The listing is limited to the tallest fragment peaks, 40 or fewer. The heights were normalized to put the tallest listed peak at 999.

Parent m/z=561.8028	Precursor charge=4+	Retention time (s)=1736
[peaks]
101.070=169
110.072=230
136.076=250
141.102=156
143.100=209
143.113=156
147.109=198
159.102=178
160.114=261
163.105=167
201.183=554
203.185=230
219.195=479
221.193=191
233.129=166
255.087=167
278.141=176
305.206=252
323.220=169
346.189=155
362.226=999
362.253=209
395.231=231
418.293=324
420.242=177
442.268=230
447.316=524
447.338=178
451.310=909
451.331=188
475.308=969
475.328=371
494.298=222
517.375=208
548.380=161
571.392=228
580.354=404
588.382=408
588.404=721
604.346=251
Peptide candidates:
1. [iTRAQ8plex]-HFGFIEFQSPEVAK[iTRAQ8plex] [60%]
What each peak is: 101.070 = immonium Q; 110.072 = immonium H; 442.268 = b1; 451.310 = y1

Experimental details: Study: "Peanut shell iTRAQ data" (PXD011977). The specimen is from Arachis hypogaea. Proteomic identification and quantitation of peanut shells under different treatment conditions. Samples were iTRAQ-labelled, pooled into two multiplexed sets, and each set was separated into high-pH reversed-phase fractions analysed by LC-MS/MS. Sample conditions: run type: fraction series; material: shell; extract: high-pH reversed-phase peptide fraction; itraq channels: mixed treatment conditions. Peptides were produced with trypsin as the protease. The instrument in this experiment was TripleTOF 5600.